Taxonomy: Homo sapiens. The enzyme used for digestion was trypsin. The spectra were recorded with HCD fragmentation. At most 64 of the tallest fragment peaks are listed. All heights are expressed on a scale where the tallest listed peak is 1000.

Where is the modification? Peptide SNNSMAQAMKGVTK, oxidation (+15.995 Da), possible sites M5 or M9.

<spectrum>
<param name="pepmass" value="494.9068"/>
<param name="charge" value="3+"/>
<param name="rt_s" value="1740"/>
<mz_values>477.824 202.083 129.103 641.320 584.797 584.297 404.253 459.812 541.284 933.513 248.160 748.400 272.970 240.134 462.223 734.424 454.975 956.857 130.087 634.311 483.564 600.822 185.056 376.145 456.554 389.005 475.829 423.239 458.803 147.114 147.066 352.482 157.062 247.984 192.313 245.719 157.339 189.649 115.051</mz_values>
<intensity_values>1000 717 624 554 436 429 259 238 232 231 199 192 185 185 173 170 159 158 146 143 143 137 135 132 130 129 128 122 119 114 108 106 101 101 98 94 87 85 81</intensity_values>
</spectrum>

M5 fits y7 at 734.424 and y9 at 933.513; the alternative, M9, fails to. Modified at M5: SNNSM(+15.99)AQAMKGVTK.

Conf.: very strong
Peak assignments:
y1	147.114
y2	248.160
y4	404.253
y7	734.424
y9	933.513
y11(2+)	584.297
y12(2+)	641.320
b2	202.083
y1-H2O	129.103
y1-NH3	130.087
y8-NH3(2+)	423.239
b2-NH3	185.056
y11(2+) 13C	584.797